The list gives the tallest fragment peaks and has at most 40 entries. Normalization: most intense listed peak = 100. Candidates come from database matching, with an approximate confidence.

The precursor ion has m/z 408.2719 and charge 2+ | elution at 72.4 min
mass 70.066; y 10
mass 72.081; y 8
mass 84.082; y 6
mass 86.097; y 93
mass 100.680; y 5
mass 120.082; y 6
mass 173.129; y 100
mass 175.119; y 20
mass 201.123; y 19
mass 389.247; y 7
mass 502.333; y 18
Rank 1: SLLLTLR, probability 0.98
Modified residues: none | Explained intensity: 88% | Cleavages seen: 4 of 6 | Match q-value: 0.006 | Precursor neutral mass: 814.529 Da | Residues whose order the peaks leave open: S1-L2, T5-L6
Interpreted peaks: imm. L/I = 86.097, a2 = 173.129, y1 = 175.119, b2 = 201.123, y3 = 389.247, y4 = 502.333

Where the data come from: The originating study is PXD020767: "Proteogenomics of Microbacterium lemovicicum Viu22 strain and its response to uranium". Sample species: Microbacterium sp. LEw-1055. Conditions of this sample: strain: Viu22. The digest was prepared with trypsin. These spectra were measured on Q Exactive HF.